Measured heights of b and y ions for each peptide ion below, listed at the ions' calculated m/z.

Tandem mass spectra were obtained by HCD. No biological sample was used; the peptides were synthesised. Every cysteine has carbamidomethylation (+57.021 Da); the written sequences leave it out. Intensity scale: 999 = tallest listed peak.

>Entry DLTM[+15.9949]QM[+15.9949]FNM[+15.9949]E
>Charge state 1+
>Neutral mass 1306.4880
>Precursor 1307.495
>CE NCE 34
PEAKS
229.1183 : 162 "b2", 295.0958 : 808 "y2", 330.1660 : 488 "b3", 409.1388 : 999 "y3", 477.2014 : 480 "b4", 556.2072 : 636 "y4", 605.2599 : 780 "b5", 703.2426 : 421 "y5",
752.2953 : 671 "b6", 831.3011 : 214 "y6", 899.3638 : 120 "b7", 978.3365 : 104 "y7"

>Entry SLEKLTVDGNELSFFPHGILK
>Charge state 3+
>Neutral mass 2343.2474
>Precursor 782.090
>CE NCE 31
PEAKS
147.1128 : 274 "y1", 187.1441 : 80 "y3++", 201.1234 : 434 "b2", 260.1969 : 215 "y2", 330.1660 : 97 "b3", 332.7107 : 96 "y6++", 373.2809 : 43 "y3", 406.2449 : 91 "y7++",
430.3024 : 183 "y4", 479.7791 : 60 "y8++", 523.2951 : 101 "y9++", 529.2798 : 108 "b10++", 567.3613 : 112 "y5", 571.3450 : 232 "b5", 579.8372 : 74 "y10++", 593.8011 : 416 "b11++",
664.4141 : 999 "y6", 672.3926 : 138 "b6", 771.4611 : 121 "b7", 811.4825 : 393 "y7", 886.4880 : 126 "b8", 887.4622 : 90 "y16++", 943.5095 : 81 "b9", 958.5509 : 367 "y8",
986.4942 : 131 "b18++", 1008.0516 : 88 "y18++", 1045.5829 : 941 "y9", 1057.5524 : 167 "b10", 1158.6670 : 199 "y10", 1186.5950 : 303 "b11"

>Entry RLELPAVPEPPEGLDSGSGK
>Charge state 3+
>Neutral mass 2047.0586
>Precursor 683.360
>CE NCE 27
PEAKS
147.1128 : 9 "y1", 204.1343 : 6 "y2", 291.1663 : 4 "y3", 305.1896 : 24 "b5++", 340.7081 : 11 "b6++", 348.1878 : 4 "y4", 390.2423 : 12 "b7++", 399.2350 : 7 "b3",
435.2198 : 25 "y5", 438.7687 : 5 "b8++", 473.7274 : 58 "y10++", 512.3191 : 31 "b4", 522.2538 : 999 "y11++", 550.2467 : 14 "y6", 551.8164 : 4 "b10++", 586.7751 : 3 "y12++",
635.3015 : 126 "y13++", 663.3308 : 5 "y7", 680.4090 : 207 "b6", 684.8357 : 6 "y14++", 720.3522 : 31 "y8", 720.3542 : 31 "y15++", 768.8807 : 3 "y16++", 779.4774 : 505 "b7",
849.3948 : 14 "y9", 876.5302 : 2 "b8", 946.4476 : 94 "y10", 1005.5728 : 216 "b9", 1043.5004 : 240 "y11", 1172.5430 : 13 "y12", 1269.5957 : 74 "y13"

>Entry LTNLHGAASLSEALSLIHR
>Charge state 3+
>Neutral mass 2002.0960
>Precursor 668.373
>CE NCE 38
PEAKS
175.1190 : 400 "y1", 215.1390 : 98 "b2", 312.1779 : 196 "y2", 313.1927 : 79 "y5++", 329.1819 : 79 "b3", 369.7347 : 20 "y6++", 425.2619 : 230 "y3", 433.2299 : 21 "b9++",
533.2880 : 24 "b11++", 538.3460 : 220 "y4", 579.3250 : 104 "b5", 625.3780 : 999 "y5", 636.3464 : 61 "b6", 707.3835 : 138 "b7", 738.4621 : 510 "y6", 778.4206 : 206 "b8",
781.4259 : 34 "y15++", 809.4992 : 387 "y7", 865.4526 : 208 "b9", 938.5418 : 173 "y8", 978.5367 : 89 "b10", 1025.5739 : 233 "y9", 1065.5687 : 63 "b11", 1194.6113 : 56 "b12",
1265.6484 : 53 "b13"

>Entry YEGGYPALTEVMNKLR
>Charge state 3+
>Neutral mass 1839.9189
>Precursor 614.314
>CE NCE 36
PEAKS
175.1190 : 242 "y1", 288.2030 : 81 "y2", 293.1132 : 281 "b2", 350.1347 : 27 "b3", 416.2980 : 51 "y3", 445.2498 : 21 "y7++", 495.7737 : 76 "y8++", 530.3409 : 167 "y4",
552.3157 : 101 "y9++", 587.8343 : 76 "y10++", 636.3607 : 646 "y11++", 661.3814 : 370 "y5", 717.8923 : 26 "y12++", 760.4498 : 378 "y6", 774.9138 : 37 "y14++", 889.4924 : 415 "y7",
990.5401 : 999 "y8", 1103.6241 : 410 "y9", 1174.6613 : 262 "y10", 1271.7140 : 346 "y11"

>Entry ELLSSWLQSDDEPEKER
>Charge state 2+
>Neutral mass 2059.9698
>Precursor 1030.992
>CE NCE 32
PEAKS
175.1190 : 296 "y1", 243.1339 : 955 "b2", 304.1616 : 195 "y2", 356.2180 : 292 "b3", 432.2565 : 295 "y3", 443.2500 : 111 "b4", 530.2820 : 86 "b5", 552.7438 : 14 "y9++",
561.2991 : 42 "y4", 616.7731 : 50 "y10++", 658.3519 : 982 "y5", 673.3151 : 124 "y11++", 716.3614 : 183 "b6", 766.3548 : 143 "y12++", 787.3945 : 724 "y6", 809.8708 : 189 "y13++",
829.4454 : 65 "b7", 853.3868 : 266 "y14++", 902.4214 : 450 "y7", 909.9288 : 169 "y15++", 957.5040 : 32 "b8", 966.4709 : 20 "y16++", 1017.4484 : 295 "y8", 1104.4803 : 999 "y9",
1159.5630 : 10 "b10", 1232.5389 : 841 "y10", 1274.5900 : 22 "b11", 1345.6230 : 725 "y11", 1403.6326 : 10 "b12", 1531.7023 : 280 "y12", 1618.7344 : 193 "y13", 1705.7664 : 201 "y14",
1818.8505 : 31 "y15"

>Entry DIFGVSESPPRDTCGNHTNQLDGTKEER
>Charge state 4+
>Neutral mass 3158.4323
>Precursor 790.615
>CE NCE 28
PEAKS
175.1190 : 31 "y1", 229.1183 : 420 "b2", 281.1532 : 5 "y4++", 304.1616 : 117 "y2", 360.1878 : 47 "y6++", 376.1867 : 110 "b3", 433.2041 : 306 "y3", 433.2082 : 306 "b4",
532.2766 : 100 "b5", 533.5887 : 7 "y14+++", 561.2991 : 10 "y4", 595.2940 : 9 "y10++", 619.3086 : 20 "b6", 620.6149 : 24 "y16+++", 645.8179 : 26 "y11++", 714.3473 : 34 "y12++",
719.3682 : 87 "y6", 738.3274 : 13 "b20+++", 743.3418 : 29 "y19+++", 748.3512 : 9 "b7", 771.3688 : 7 "y13++", 775.6927 : 200 "y20+++", 776.0221 : 242 "b21+++", 799.8795 : 14 "y14++",
804.7034 : 235 "y21+++", 834.3952 : 40 "y7", 835.3832 : 34 "b8", 847.7176 : 178 "y22+++", 876.7283 : 999 "y23+++", 909.7511 : 209 "y24+++", 909.7524 : 209 "b25+++", 928.7582 : 758 "y25+++",
930.4186 : 34 "y16++", 947.4792 : 19 "y8", 977.7811 : 745 "y26+++", 1075.5378 : 11 "y9", 1106.9874 : 25 "b20++", 1163.0354 : 26 "y20++", 1163.5295 : 26 "b21++", 1189.5808 : 25 "y10",
1206.5515 : 11 "y21++", 1290.6284 : 20 "y11", 1314.5887 : 15 "y23++"

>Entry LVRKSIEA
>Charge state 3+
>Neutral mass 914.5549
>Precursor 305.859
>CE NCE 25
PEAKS
213.1598 : 213 "b2", 219.0975 : 107 "y2", 292.6976 : 598 "b5++", 349.2396 : 594 "b6++", 352.2085 : 134 "y6++", 369.2609 : 179 "b3", 401.7427 : 878 "y7++", 413.7609 : 318 "b7++",
497.3558 : 290 "b4", 584.3879 : 999 "b5"

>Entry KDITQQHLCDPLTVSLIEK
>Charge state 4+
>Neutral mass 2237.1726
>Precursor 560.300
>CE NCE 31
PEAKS
147.1128 : 70 "y1", 244.1292 : 27 "b2", 276.1554 : 104 "y2", 295.1814 : 6 "y5++", 344.7156 : 24 "y6++", 357.2133 : 27 "b3", 389.2395 : 135 "y3", 395.2395 : 7 "y7++",
426.2221 : 47 "b7++", 446.2153 : 9 "b11+++", 458.2609 : 8 "b4", 482.7642 : 67 "b8++", 502.3235 : 72 "y4", 517.5926 : 28 "b13+++", 562.7795 : 76 "b9++", 586.3195 : 10 "b5",
589.3555 : 465 "y5", 620.2930 : 999 "b10++", 668.8193 : 319 "b11++", 688.4240 : 233 "y6", 714.3781 : 22 "b6", 725.3614 : 145 "b12++", 775.8852 : 40 "b13++", 789.4716 : 499 "y7",
825.4194 : 7 "b14++", 851.4370 : 52 "b7", 964.5211 : 26 "b8", 1124.5518 : 8 "b9", 1239.5786 : 32 "b10"

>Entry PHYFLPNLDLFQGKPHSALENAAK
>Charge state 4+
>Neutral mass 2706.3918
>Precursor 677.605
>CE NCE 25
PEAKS
147.1128 : 52 "y1", 218.1499 : 38 "y2", 235.1190 : 692 "b2", 273.1290 : 8 "b4++", 289.1870 : 13 "y3", 329.6710 : 12 "b5++", 378.1974 : 113 "b6++", 389.2156 : 14 "y11+++",
398.1823 : 88 "b3", 403.2299 : 41 "y4", 435.2189 : 186 "b7++", 450.9090 : 40 "y13+++", 470.7460 : 8 "y9++", 491.7609 : 92 "b8++", 499.9318 : 194 "y14+++", 519.2723 : 127 "y10++",
532.2725 : 33 "y5", 537.6265 : 206 "y15+++", 545.2507 : 151 "b4", 549.2744 : 496 "b9++", 575.9688 : 141 "y16+++", 583.3198 : 50 "y11++", 605.8164 : 172 "b10++", 611.8306 : 444 "y12++",
613.6635 : 159 "y17+++", 635.6650 : 63 "b16+++", 645.3566 : 67 "y6", 658.3348 : 732 "b5", 664.6757 : 19 "b17+++", 675.8599 : 512 "y13++", 679.3506 : 77 "b11++", 684.0287 : 595 "y19+++",
688.3548 : 29 "b18+++", 716.3937 : 68 "y7", 721.7234 : 111 "y20+++", 743.3799 : 58 "b12++", 749.3940 : 999 "y14++", 755.3875 : 25 "b6", 770.7462 : 64 "y21+++", 771.8906 : 13 "b13++",
803.4258 : 72 "y8", 805.9361 : 344 "y15++", 807.0779 : 13 "b21+++", 825.1006 : 254 "y22+++", 830.7570 : 33 "b22+++", 854.4360 : 49 "b23+++", 863.4496 : 565 "y16++", 869.4304 : 312 "b7",
870.7870 : 16 "y23+++", 919.9916 : 116 "y17++", 940.4847 : 15 "y9", 952.9940 : 13 "b16++", 977.0131 : 58 "y18++", 982.5145 : 53 "b8", 1025.5394 : 160 "y19++", 1037.5375 : 115 "y10",
1082.0814 : 13 "y20++", 1097.5415 : 187 "b9", 1210.6255 : 71 "b10", 1357.6940 : 14 "b11"

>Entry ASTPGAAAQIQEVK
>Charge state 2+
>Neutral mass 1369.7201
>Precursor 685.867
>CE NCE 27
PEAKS
147.1128 : 24 "y1", 159.0764 : 5 "b2", 246.1812 : 28 "y2", 260.1241 : 4 "b3", 357.1768 : 2 "b4", 375.2238 : 17 "y3", 414.1983 : 3 "b5", 443.7533 : 2 "y8++",
479.2718 : 1 "y9++", 503.2824 : 25 "y4", 507.7826 : 2 "y10++", 556.3090 : 999 "y11++", 606.8328 : 166 "y12++", 616.3665 : 28 "y5", 627.3097 : 3 "b8", 744.4250 : 35 "y6",
755.3682 : 3 "b9", 815.4622 : 79 "y7", 868.4523 : 6 "b10", 886.4993 : 81 "y8", 957.5364 : 42 "y9", 996.5109 : 2 "b11", 1014.5579 : 61 "y10", 1111.6106 : 151 "y11",
1125.5535 : 2 "b12", 1212.6583 : 4 "y12", 1224.6219 : 2 "b13"

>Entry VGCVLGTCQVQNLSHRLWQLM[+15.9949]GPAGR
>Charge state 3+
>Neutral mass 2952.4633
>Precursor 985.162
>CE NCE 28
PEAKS
175.1190 : 127 "y1", 317.1278 : 999 "b3", 416.1962 : 180 "b4", 529.2803 : 108 "b5", 719.3802 : 54 "y12++", 762.8962 : 112 "y13++", 845.4298 : 53 "y8", 905.4460 : 67 "b16++",
940.4890 : 154 "y16++", 990.0233 : 86 "y17++", 1055.0277 : 107 "b18++", 1134.0679 : 182 "y19++", 1175.5990 : 70 "b20++", 1184.5917 : 230 "y20++", 1213.1024 : 751 "y21++", 1269.6444 : 390 "y22++",
1319.1787 : 55 "y23++"

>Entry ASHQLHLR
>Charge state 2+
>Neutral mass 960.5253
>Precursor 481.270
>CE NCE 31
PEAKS
159.0764 : 11 "b2", 175.1190 : 238 "y1", 288.2030 : 121 "y2", 296.1353 : 193 "b3", 394.2141 : 14 "b7++", 402.2354 : 999 "y6++", 424.1939 : 145 "b4", 425.2619 : 296 "y3",
445.7514 : 363 "y7++", 537.2780 : 70 "b5", 538.3460 : 591 "y4", 666.4045 : 885 "y5", 674.3369 : 49 "b6", 787.4210 : 17 "b7", 803.4635 : 110 "y6"